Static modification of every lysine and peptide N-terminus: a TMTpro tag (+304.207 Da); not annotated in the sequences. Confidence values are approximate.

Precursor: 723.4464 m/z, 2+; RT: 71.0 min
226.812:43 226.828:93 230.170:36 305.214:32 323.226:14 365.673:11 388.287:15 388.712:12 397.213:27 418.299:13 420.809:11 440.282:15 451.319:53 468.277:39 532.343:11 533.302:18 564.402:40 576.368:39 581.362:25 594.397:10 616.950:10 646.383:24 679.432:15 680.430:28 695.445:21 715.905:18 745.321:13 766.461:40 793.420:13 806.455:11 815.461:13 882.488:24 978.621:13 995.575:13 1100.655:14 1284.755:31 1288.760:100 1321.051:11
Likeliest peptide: YLVSDLK
Assignment confidence: 95%
Lower-ranked matches: -
PTMs: only the fixed ones
Formula: C55[13C]14H114N10[15N]4O18
Mass error: -0.3 ppm
Explained intensity: 35%
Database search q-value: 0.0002
From protein: Ribonucleoside-diphosphate reductase (nrdA, Q6MLM3)
Order not shown by the fragments: none
Labelled peaks: 305.214 cleaved tag, 440.282 a1, 451.319 y1, 468.277 b1, 564.402 y2, 581.362 b2, 679.432 y3, 680.430 b3, 766.461 y4, 882.488 b5, 978.621 y6, 995.575 b6

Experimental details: The sample was sourced from Bdellovibrio bacteriovorus HD100. The sample: strain: HD100 and K-12 MG1655; material: cell pellet; genotype: wild type; medium: Ca/HEPES buffer. Protein digestion was performed with trypsin. The measurements were made on Orbitrap Fusion Lumos.